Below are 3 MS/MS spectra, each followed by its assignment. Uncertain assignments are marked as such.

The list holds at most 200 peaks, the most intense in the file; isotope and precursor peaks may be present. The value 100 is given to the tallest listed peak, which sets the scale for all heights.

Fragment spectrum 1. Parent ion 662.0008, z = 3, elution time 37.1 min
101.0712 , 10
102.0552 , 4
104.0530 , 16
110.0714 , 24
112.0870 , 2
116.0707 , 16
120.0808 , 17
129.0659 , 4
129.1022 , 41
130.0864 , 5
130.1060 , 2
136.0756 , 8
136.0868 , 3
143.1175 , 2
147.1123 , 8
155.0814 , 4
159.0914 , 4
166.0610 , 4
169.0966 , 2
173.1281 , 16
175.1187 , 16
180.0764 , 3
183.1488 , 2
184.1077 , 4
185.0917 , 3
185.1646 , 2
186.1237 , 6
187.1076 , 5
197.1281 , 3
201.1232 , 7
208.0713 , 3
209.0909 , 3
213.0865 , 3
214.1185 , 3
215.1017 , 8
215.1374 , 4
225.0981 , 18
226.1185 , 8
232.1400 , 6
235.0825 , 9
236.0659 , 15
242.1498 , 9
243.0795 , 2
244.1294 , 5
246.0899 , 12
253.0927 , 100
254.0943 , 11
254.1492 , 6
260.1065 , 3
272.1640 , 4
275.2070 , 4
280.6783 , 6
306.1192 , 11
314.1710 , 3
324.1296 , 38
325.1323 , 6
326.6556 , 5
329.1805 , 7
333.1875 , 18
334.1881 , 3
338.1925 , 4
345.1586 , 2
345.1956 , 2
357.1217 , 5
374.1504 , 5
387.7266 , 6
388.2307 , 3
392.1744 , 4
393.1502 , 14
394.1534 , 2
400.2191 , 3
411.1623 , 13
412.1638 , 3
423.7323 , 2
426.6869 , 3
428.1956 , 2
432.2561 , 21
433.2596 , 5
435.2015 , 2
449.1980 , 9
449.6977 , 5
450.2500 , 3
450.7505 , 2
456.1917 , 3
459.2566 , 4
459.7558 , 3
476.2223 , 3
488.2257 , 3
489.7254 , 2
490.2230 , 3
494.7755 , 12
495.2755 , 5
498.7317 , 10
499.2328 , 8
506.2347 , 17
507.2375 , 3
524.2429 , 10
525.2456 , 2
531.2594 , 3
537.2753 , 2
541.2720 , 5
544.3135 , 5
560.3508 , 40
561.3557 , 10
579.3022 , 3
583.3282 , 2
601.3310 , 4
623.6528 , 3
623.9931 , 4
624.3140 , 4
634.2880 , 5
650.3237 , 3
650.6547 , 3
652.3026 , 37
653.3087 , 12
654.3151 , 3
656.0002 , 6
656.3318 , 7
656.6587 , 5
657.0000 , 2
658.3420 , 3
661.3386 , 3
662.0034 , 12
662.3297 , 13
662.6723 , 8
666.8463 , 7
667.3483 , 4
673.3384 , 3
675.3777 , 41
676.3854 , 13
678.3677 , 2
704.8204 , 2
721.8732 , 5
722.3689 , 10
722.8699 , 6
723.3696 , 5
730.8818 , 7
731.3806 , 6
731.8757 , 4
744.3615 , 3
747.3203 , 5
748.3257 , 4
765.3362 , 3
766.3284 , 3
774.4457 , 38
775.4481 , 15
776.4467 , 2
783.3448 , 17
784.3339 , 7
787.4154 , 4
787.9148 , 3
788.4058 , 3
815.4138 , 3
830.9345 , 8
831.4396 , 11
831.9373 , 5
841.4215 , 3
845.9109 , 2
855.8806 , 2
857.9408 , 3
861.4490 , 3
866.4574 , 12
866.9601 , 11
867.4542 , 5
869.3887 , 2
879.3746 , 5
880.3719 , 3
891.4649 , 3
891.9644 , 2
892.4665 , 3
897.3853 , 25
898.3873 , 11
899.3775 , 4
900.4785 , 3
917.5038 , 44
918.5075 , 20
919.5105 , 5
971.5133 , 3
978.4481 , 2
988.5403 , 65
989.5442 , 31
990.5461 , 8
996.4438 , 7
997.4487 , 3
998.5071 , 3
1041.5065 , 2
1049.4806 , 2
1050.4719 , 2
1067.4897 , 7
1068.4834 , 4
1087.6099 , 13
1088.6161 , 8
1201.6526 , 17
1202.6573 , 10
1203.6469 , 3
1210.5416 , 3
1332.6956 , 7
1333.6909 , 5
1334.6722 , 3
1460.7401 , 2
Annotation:
m/z 175.12: y1
m/z 232.14: y2
m/z 333.19: y3
m/z 432.26: y4
m/z 560.35: y5
m/z 280.68: y5²⁺
m/z 675.38: y6
m/z 338.19: y6²⁺
m/z 774.45: y7
m/z 387.73: y7²⁺
m/z 917.50: y8
m/z 459.26: y8²⁺
m/z 988.54: y9
m/z 494.78: y9²⁺
m/z 1087.61: y10
m/z 544.31: y10²⁺
m/z 1201.65: y11
m/z 601.33: y11²⁺
m/z 1332.70: y12
m/z 666.85: y12²⁺
m/z 1460.74: y13
m/z 730.88: y13²⁺
m/z 787.42: y14²⁺
m/z 830.93: y15²⁺
m/z 866.46: y16²⁺
m/z 253.09: b2
m/z 324.13: b3
m/z 411.16: b4
m/z 524.24: b5
m/z 652.30: b6
m/z 326.66: b6²⁺
m/z 783.34: b7
m/z 392.17: b7²⁺
m/z 897.39: b8
m/z 449.20: b8²⁺
m/z 498.73: b9²⁺
m/z 1067.49: b10
m/z 1210.54: b11
m/z 272.16: y5-NH3²⁺
m/z 900.48: y8-NH3
m/z 450.25: y8-H2O²⁺
m/z 971.51: y9-NH3
m/z 721.87: y13-H2O²⁺
m/z 722.37: y13-NH3²⁺
m/z 857.94: y16-NH3²⁺
m/z 235.08: b2-H2O
m/z 306.12: b3-H2O
m/z 393.15: b4-H2O
m/z 506.23: b5-H2O
m/z 634.29: b6-H2O
m/z 765.34: b7-H2O
m/z 879.37: b8-H2O
m/z 978.45: b9-H2O
m/z 489.73: b9-H2O²⁺
m/z 490.22: b9-NH3²⁺
m/z 1049.48: b10-H2O
m/z 1050.47: b10-NH3
m/z 225.10: a2
m/z 869.39: a8
m/z 656.00: p-H2O³⁺
m/z 662.00: p³⁺
m/z 173.13: SI-CO internal
m/z 186.12: NV-CO internal
m/z 187.11: AE[Methyl]-CO internal
m/z 201.12: SI internal
m/z 214.12: NV internal
m/z 215.10: AE[Methyl] internal
m/z 242.15: IQ internal
m/z 244.13: DK internal
m/z 246.09: MN internal
m/z 260.11: QM internal
m/z 314.17: VAE[Methyl] internal
m/z 329.18: SIQ internal
m/z 345.16: MNV internal
m/z 374.15: QMN internal
m/z 400.22: ASIQ internal
m/z 101.07: Imm-Q
m/z 104.05: Imm-M
m/z 110.07: Imm-H
m/z 112.09: Imm-R-NH3
m/z 254.09: b2 isotope
m/z 325.13: b3 isotope
m/z 334.19: y3 isotope
m/z 388.23: y7²⁺ isotope
m/z 394.15: b4-H2O isotope
m/z 412.16: b4 isotope
m/z 433.26: y4 isotope
m/z 449.70: b8²⁺ isotope
m/z 450.75: y8-H2O²⁺ isotope
m/z 459.76: y8²⁺ isotope
m/z 495.28: y9²⁺ isotope
m/z 499.23: b9²⁺ isotope
m/z 507.24: b5-H2O isotope
m/z 525.25: b5 isotope
m/z 561.36: y5 isotope
m/z 653.31: b6 isotope
m/z 654.32: b6 2nd isotope
m/z 656.33: p-H2O³⁺ isotope
m/z 667.35: y12²⁺ isotope
m/z 676.39: y6 isotope
m/z 722.87: y13-NH3²⁺ isotope
m/z 723.37: y13-NH3²⁺ 2nd isotope
m/z 731.38: y13²⁺ isotope
m/z 731.88: y13²⁺ 2nd isotope
m/z 775.45: y7 isotope
m/z 776.45: y7 2nd isotope
m/z 787.91: y14²⁺ isotope
m/z 831.44: y15²⁺ isotope
m/z 831.94: y15²⁺ 2nd isotope
m/z 866.96: y16²⁺ isotope
m/z 867.45: y16²⁺ 2nd isotope
m/z 880.37: b8-H2O isotope
m/z 898.39: b8 isotope
m/z 918.51: y8 isotope
m/z 919.51: y8 2nd isotope
m/z 989.54: y9 isotope
m/z 990.55: y9 2nd isotope
m/z 1088.62: y10 isotope
m/z 1202.66: y11 isotope
m/z 1333.69: y12 isotope
Leading candidate: DHASIQMNVAE[Methyl]VDKVTGR - 90%
Modifications: methylation on E11; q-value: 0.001; Residues whose order the peaks leave open: D1-H2

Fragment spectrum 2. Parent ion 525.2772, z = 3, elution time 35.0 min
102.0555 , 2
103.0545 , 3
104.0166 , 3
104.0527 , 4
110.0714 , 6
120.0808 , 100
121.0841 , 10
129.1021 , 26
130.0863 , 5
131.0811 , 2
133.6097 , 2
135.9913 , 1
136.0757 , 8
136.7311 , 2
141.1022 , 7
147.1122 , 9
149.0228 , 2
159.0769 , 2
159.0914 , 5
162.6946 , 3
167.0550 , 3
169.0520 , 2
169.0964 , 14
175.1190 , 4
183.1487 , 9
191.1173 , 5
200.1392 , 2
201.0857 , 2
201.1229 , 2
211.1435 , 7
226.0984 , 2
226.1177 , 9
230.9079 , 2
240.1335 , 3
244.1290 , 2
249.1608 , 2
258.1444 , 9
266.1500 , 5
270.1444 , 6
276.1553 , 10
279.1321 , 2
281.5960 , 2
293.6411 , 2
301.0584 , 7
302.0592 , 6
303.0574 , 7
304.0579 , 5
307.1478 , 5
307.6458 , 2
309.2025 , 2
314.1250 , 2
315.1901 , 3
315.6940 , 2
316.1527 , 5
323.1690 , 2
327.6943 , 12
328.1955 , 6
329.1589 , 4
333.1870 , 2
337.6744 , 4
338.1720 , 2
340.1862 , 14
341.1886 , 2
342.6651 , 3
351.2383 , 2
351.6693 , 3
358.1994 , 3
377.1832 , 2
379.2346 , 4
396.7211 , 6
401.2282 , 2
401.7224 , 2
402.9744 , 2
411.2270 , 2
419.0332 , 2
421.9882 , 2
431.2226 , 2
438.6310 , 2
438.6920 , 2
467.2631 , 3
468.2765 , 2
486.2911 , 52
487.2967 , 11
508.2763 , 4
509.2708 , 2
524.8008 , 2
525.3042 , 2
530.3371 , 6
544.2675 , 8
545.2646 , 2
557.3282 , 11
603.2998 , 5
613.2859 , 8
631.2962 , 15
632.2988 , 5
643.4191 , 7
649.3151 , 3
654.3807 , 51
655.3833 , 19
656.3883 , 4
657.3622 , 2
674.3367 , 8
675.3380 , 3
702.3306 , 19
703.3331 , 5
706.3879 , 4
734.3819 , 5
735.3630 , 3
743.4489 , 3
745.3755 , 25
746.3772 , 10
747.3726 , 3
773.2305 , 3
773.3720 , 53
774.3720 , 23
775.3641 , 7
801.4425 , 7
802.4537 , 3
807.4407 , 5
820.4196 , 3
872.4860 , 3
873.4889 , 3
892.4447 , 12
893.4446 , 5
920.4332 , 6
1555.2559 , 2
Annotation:
m/z 147.11: y1
m/z 276.16: y2
m/z 486.29: y4
m/z 557.33: y5
m/z 654.38: y6
m/z 327.69: y6²⁺
m/z 801.44: y7
m/z 401.23: y7²⁺
m/z 872.49: y8
m/z 544.27: b4
m/z 631.30: b5
m/z 316.15: b5²⁺
m/z 702.33: b6
m/z 351.67: b6²⁺
m/z 773.37: b7
m/z 920.43: b8
m/z 129.10: y1-H2O
m/z 130.09: y1-NH3
m/z 258.14: y2-H2O
m/z 468.28: y4-H2O
m/z 314.13: b2-NH3
m/z 613.29: b5-H2O
m/z 307.15: b5-H2O²⁺
m/z 342.67: b6-H2O²⁺
m/z 603.30: a5
m/z 674.34: a6
m/z 745.38: a7
m/z 892.44: a8
m/z 131.08: SA-CO internal
m/z 141.10: PA-CO internal
m/z 159.08: SA internal
m/z 169.10: PA internal
m/z 183.15: PI-CO internal
m/z 211.14: PI internal
m/z 266.15: PAP internal
m/z 340.19: PIE internal
m/z 377.18: SAAF internal
m/z 379.23: PAPI internal
m/z 508.28: PAPIE internal
m/z 102.06: Imm-E
m/z 120.08: Imm-F
m/z 121.08: Imm-F isotope
m/z 328.20: y6²⁺ isotope
m/z 341.19: PIE internal isotope
m/z 487.30: y4 isotope
m/z 632.30: b5 isotope
m/z 655.38: y6 isotope
m/z 656.39: y6 2nd isotope
m/z 675.34: a6 isotope
m/z 703.33: b6 isotope
m/z 746.38: a7 isotope
m/z 774.37: b7 isotope
m/z 873.49: y8 isotope
m/z 893.44: a8 isotope
Leading candidate: C[Carbamidomethyl]R[Methyl]VNSAAFPAPIEK - 90%
Modifications: carbamidomethylation on C1 and methylation on R2; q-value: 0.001; Residues whose order the peaks leave open: C1-N4, P11-I12

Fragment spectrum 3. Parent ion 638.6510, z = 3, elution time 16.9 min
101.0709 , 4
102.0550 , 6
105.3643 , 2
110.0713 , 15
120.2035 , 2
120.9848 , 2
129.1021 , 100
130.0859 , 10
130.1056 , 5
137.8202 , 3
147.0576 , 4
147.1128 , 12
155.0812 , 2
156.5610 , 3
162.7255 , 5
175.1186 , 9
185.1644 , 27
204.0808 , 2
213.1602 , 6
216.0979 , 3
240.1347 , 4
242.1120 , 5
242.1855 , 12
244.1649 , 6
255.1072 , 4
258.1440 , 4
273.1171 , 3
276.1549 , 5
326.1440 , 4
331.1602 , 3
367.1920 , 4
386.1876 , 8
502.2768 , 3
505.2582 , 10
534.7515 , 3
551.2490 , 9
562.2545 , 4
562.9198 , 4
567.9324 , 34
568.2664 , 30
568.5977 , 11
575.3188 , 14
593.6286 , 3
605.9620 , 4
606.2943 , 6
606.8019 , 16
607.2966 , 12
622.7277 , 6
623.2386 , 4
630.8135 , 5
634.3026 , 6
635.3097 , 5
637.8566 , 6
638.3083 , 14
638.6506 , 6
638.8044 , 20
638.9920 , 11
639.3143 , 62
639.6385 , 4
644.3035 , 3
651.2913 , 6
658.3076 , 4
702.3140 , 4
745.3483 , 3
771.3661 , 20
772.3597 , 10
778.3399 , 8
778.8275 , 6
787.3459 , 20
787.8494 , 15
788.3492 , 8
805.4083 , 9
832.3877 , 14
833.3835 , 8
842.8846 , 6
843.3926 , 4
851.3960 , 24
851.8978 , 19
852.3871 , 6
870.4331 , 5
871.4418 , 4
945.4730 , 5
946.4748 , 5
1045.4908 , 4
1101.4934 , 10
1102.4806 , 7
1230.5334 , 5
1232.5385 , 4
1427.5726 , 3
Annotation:
m/z 147.11: y1
m/z 276.15: y2
m/z 505.26: y4
m/z 634.30: y5
m/z 771.37: y6
m/z 386.19: y6²⁺
m/z 870.43: y7
m/z 1101.49: y9
m/z 551.25: y9²⁺
m/z 1230.53: y10
m/z 651.29: y11²⁺
m/z 787.35: y14²⁺
m/z 851.40: y15²⁺
m/z 567.93: y15³⁺
m/z 213.16: b2
m/z 129.10: y1-H2O
m/z 130.09: y1-NH3
m/z 258.14: y2-H2O
m/z 778.34: y14-H2O²⁺
m/z 778.83: y14-NH3²⁺
m/z 842.88: y15-NH3²⁺
m/z 185.16: a2
m/z 638.65: p³⁺
m/z 255.11: GNT-H2O internal
m/z 273.12: GNT internal
m/z 101.07: Imm-Q
m/z 102.06: Imm-E
m/z 110.07: Imm-H
m/z 130.11: y1-H2O isotope
m/z 568.27: y15³⁺ isotope
m/z 568.60: y15³⁺ 2nd isotope
m/z 635.31: y5 isotope
m/z 787.85: y14²⁺ isotope
m/z 788.35: y14²⁺ 2nd isotope
m/z 843.39: y15-NH3²⁺ isotope
m/z 851.90: y15²⁺ isotope
m/z 871.44: y7 isotope
Leading candidate: VLKGNTAEGC[Propionamide]VHETQEK - 75%

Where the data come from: Sample origin: Homo sapiens. The sample: treatment: untreated. The peptides result from digestion with trypsin. Tandem mass spectra were obtained on Orbitrap Exploris 240 by means of HCD fragmentation.